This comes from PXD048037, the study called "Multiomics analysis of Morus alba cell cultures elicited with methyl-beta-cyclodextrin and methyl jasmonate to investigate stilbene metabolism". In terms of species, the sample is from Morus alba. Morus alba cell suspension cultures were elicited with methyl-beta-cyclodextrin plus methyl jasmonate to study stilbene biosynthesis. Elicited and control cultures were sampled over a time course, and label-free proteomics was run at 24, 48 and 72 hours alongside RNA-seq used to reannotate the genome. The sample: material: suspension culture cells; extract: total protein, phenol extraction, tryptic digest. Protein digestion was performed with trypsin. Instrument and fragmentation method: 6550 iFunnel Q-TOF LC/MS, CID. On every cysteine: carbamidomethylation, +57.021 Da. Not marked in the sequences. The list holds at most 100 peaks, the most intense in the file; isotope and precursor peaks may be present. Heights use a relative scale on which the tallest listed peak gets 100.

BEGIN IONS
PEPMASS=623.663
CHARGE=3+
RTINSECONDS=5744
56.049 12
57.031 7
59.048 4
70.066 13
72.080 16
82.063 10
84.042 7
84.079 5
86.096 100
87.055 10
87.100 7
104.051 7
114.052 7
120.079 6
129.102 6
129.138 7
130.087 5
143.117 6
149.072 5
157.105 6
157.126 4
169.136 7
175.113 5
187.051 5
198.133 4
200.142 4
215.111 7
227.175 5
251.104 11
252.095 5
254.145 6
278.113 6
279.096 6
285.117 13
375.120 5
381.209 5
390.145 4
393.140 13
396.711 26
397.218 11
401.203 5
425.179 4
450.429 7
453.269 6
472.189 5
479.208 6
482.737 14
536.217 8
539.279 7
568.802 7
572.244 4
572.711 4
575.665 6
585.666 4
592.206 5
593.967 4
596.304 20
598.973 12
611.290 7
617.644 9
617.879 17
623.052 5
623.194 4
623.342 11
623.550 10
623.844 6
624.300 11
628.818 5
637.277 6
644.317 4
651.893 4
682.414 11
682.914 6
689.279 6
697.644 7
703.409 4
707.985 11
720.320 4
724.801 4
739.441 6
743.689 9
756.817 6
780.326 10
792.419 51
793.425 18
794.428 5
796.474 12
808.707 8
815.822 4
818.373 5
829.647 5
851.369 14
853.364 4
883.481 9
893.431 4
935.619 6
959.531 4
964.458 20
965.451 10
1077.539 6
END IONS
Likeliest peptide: LAMQEFMILPVGASSFK
Confidence: high, 90%
Competing matches: none found
Modified residues: none; Elemental formula: C86H137N19O23S2; Theoretical neutral mass: 1867.9576 Da; Intensity explained: 39%; Backbone bonds with an ion: 7 of 16; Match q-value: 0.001; From protein: phosphopyruvate hydratase (L484_001983, W9R689); Observed mass: 1867.967 Da; Order taken from the database: L1-F6, P10-V11, A13-S14, S15-K17
Assigned peaks: [(70.066, "immonium P"), (72.080, "immonium V"), (84.042, "immonium E-H2O"), (86.096, "immonium L/I"), (87.100, "immonium L/I iso1"), (104.051, "immonium M"), (120.079, "immonium F"), (129.102, "y1-H2O"), (130.087, "y1-NH3"), (381.209, "y3"), (396.711, "y8^2"), (539.279, "y5"), (596.304, "y6"), (617.644, "precursor-H2O^3"), (720.320, "b6"), (792.419, "y8"), (793.425, "y8 iso1"), (794.428, "y8 iso2"), (851.369, "b7"), (964.458, "b8"), (1077.539, "b9")]